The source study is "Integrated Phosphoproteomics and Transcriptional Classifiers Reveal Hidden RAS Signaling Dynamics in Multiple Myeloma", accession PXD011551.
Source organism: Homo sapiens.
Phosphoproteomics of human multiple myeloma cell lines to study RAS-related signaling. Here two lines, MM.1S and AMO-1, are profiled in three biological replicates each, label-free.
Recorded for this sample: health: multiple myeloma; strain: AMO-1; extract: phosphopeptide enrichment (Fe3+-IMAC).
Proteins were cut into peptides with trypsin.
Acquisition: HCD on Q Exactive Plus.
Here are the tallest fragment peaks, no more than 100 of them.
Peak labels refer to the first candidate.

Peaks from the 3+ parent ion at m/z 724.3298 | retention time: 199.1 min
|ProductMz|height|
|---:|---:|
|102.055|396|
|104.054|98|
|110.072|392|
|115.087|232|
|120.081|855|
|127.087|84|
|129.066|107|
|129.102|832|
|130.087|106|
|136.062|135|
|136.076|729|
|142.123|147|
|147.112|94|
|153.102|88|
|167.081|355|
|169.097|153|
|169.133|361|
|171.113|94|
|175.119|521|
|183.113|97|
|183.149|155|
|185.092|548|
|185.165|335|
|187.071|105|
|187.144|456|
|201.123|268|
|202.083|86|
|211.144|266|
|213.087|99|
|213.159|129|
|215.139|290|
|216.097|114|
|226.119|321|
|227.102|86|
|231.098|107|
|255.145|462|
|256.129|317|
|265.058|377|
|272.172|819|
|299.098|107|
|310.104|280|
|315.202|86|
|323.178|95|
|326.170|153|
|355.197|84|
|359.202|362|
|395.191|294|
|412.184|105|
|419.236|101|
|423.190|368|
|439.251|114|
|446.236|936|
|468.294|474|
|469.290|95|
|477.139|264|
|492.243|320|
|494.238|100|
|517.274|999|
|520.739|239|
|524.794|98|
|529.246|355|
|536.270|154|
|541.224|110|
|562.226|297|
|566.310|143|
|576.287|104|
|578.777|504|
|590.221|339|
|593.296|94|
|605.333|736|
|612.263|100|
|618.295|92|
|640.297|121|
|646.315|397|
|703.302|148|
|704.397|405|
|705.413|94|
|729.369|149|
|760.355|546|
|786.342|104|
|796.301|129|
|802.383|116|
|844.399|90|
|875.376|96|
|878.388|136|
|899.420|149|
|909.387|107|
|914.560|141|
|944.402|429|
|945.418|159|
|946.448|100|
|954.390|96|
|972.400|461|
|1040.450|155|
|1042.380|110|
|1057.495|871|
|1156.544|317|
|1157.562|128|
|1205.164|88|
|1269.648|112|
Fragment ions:
- y5, 517.27
- y4, 446.24
- y10-H3PO4, 1057.50
- y2, 272.17
- y7, 760.36
- y1, 175.12
- y11-H3PO4²⁺, 578.78
- y2-NH3, 255.15
- a2, 187.14
- y9-H3PO4, 944.40
- y6, 646.32
- immonium E, 102.06
- y3, 359.20
- y10-H3PO4²⁺, 529.25
- internal PS[+79.9663]PDI, 590.22
- y11-H3PO4, 1156.54
- b2, 215.14
- internal PS[+79.9663]PD, 477.14
- internal PDI, 326.17
- b8-H2O, 899.42
- internal PS[+79.9663]PDII, 703.30
- internal PDII, 439.25
- y12-H3PO4, 1269.65
- y9, 1042.38
- b7-H2O, 786.34
- y8, 875.38
- b6-H3PO4, 593.30
Potential peptides:
#1 LTPS[+79.9663]PDIIVLS[+79.9663]DNEASSPR, probability 95%
Modifications: phosphorylation on S4 and phosphorylation on S11
Monoisotopic mass: 2169.9596 Da
Precursor mass error: +3.7 ppm
Taxon: Homo sapiens